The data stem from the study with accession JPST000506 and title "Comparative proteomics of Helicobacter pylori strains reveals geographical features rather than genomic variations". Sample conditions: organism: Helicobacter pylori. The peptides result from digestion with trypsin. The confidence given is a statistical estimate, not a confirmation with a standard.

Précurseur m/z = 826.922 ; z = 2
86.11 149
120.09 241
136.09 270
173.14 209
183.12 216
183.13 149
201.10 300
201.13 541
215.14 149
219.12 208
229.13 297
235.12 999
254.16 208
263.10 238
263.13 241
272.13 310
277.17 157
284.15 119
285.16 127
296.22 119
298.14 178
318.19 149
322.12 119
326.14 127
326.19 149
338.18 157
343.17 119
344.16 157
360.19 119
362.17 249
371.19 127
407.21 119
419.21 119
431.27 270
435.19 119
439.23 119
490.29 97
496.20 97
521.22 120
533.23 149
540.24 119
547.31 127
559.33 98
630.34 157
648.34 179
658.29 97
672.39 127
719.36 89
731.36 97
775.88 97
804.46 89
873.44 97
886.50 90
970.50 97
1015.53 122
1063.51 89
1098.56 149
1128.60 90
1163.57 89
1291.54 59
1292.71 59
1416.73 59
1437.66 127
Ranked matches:
#1 DFVYIEDVIQANVK, near certain
Calculated mass: 1651.8457 Da; Backbone bonds with an ion: 8 of 13; Precursor neutral mass: 1651.829 Da; Residues the ladder does not order: D1-F2, D7-V8, A11-K14
Fragment annotation: {"a2": 235.12, "b2": 263.10, "b3-H2O": 344.16, "b3": 362.17, "y4": 431.27, "internal-YIED": 521.22, "y5": 559.33, "y6": 672.39, "y8": 886.50, "y9": 1015.53, "y10": 1128.60}